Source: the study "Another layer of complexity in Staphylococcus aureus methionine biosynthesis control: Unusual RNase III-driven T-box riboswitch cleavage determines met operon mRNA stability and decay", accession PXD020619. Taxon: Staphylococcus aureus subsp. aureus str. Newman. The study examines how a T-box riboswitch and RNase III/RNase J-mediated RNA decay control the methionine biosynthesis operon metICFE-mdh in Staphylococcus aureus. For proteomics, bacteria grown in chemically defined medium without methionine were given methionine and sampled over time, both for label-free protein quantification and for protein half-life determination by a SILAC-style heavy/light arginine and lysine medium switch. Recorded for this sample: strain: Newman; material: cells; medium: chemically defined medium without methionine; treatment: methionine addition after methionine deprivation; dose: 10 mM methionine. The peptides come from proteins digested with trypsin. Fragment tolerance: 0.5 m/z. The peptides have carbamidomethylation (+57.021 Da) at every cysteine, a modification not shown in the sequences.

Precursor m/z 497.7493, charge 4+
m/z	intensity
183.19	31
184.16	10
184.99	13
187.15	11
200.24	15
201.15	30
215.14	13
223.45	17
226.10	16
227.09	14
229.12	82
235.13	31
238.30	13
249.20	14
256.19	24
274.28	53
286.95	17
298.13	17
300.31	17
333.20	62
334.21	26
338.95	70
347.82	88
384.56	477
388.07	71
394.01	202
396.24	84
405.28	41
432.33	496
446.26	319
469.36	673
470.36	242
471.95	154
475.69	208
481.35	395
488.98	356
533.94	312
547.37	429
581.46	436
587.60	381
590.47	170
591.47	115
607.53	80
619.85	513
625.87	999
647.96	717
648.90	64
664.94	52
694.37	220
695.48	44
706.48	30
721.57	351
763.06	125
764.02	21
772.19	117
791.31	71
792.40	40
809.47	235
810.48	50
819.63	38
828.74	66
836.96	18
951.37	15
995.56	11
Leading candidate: IDAGEHKEDALDFTLWK - very high, 99%
Modified residues: none; Chemical formula: C90H134N22O29; Calculated monoisotopic mass: 1986.9687 Da; Error: -0.3 ppm; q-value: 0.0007; Species: Staphylococcus aureus; Observed mass: 1986.968 Da; Residues whose order the peaks leave open: A3-A10, W16-K17
Matched peaks: {"y2": 333.20, "y3": 446.26, "y4": 547.37, "y4^2": 274.28, "y5": 694.37, "y5^2": 347.82, "y6": 809.47, "y6^2": 405.28, "y15^3": 587.60, "y16^3": 625.87, "b2": 229.12, "b10^2": 533.94, "b11^2": 590.47, "b11^3": 394.01, "b12^2": 647.96, "b13^2": 721.57, "b13^3": 481.35, "b14^2": 772.19, "b15^2": 828.74, "y6-18": 791.31, "b14-18^2": 763.06, "b15-18^2": 819.63, "a2": 201.15, "b11-18^2 or y15-18^3": 581.46, "y5 isotope": 695.48, "y6 isotope": 810.48}